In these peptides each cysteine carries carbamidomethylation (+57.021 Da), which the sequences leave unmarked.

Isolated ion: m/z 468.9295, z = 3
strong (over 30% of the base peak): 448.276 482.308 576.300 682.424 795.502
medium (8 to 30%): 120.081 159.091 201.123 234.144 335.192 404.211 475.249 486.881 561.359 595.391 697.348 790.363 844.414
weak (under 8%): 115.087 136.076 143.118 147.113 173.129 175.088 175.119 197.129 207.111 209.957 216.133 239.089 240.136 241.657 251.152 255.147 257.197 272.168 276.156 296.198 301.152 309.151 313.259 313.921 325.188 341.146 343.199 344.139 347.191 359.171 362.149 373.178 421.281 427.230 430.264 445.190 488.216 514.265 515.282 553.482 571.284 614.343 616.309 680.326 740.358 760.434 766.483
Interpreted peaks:
  147.113 y1
  234.144 y2
  335.192 y3
  448.276 y4
  561.359 y5
  697.348 b6
  844.414 b7
  216.133 y2-H2O
  430.264 y4-H2O
  680.326 b6-NH3
  201.123 a2
  341.146 internal PEN
  488.216 internal PENF
  120.081 imm F
Best candidate: DLKPENFLLTSK
Confidence: 0.99
PTMs: none | Chemical formula: C64H105N15O20 | Monoisotopic mass: 1403.7660 Da | Mass error: +0.5 ppm | Matched intensity: 24% | Backbone bonds with an ion: 6 of 11 | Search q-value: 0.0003 | Protein: Calcium-dependent protein kinase (CrCDPK1, A8IHF4) | Observed mass: 1403.767 Da | Stretches of unproven order: D1-N6
Probable co-eluting peptide: AALSLPLPR, 2+, precursor 469.30. Ions: y1 175.119, b4 343.199, y4 482.308, y5 595.391, y6 682.424, y7 795.502

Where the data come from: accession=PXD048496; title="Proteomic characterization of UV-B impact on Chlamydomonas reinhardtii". Taxonomy: Chlamydomonas reinhardtii. The proteins had been digested by trypsin. The mass spectrometer used for acquisition was Q Exactive HF.